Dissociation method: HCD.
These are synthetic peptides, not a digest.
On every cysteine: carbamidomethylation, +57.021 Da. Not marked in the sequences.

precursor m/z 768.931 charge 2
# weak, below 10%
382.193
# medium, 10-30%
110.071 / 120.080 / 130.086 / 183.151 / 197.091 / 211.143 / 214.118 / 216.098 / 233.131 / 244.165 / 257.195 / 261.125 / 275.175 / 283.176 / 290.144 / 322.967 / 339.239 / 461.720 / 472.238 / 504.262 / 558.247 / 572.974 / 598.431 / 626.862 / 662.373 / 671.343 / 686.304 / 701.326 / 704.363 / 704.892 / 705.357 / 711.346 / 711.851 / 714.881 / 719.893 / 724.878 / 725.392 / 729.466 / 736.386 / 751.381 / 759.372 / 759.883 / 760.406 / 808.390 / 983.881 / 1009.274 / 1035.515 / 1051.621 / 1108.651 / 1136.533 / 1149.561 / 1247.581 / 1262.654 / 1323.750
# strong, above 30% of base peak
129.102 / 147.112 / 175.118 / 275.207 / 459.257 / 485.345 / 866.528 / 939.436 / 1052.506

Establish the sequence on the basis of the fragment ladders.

Precursor m/z 768.931, charge 2+, neutral mass 1535.847 Da.

The y ions, taken from the C-terminus, build up from water plus a proton (19.018):
y1 147.112: +128.094 = K
y2 275.207: +128.095 = K
y4 485.345: +210.138 = a gap consistent with L/I + P
y5 598.431: +113.086 = L/I
y6 729.466: +131.035 = M
y7 866.528: +137.062 = H
y9 1108.651: +242.123 = a gap consistent with E + L/I, or K + N
y11 1323.750: +215.099 = a gap consistent with N + T, or Q + S
Remaining mass between the last y ion and MH+: 213.10 = a gap consistent with G + R, or N + V

b series, N-terminal residue first, counted from a proton (1.007):
b2 214.118: +213.111 = a gap consistent with G + R, or N + V
b? 558.247: +344.129 = a gap, left open
b? 671.343: +113.096 = L/I
b? 808.390: +137.047 = H
b? 939.436: +131.046 = M
b? 1052.506: +113.070 = L/I
b? 1149.561: +97.055 = P
b? 1262.654: +113.093 = L/I
Last b -> MH+ - H2O (whole peptide): 256.19 = maybe K + K

Between the cleavages of b 558.247 and y 1108.651, by the precursor mass: 129.04 = E

These steps get as far as {213.111}{215.099}ELHMLPLKK, leaving the gaps open. Each L may be isoleucine.

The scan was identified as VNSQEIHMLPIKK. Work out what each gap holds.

213.111 Da is VN, whose residues add up to 213.111.
215.099 Da is SQ, whose residues add up to 215.091.
The whole peptide comes to 1535.849 Da, against 1535.847 measured.

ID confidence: confident
Annotation:
y1-H2O+	129.102
y4+	485.345
y2+	275.207
b9+	1052.506
b8+	939.436
y1+	147.112
y7+	866.528
b2+	214.118
y11++	662.373
y5+	598.431
y9+	1108.651
b7+	808.390
precursor-NH3++	760.406
y2-H2O+	257.195
b2-NH3+	197.091
y11+	1323.750
b11+	1262.654
int. SQ	216.098
y6+	729.466
int. PIK	339.239
int. LP	211.143
y1-NH3+	130.086
b5+	558.247
imm. H	110.071
b6+	671.343
b10+	1149.561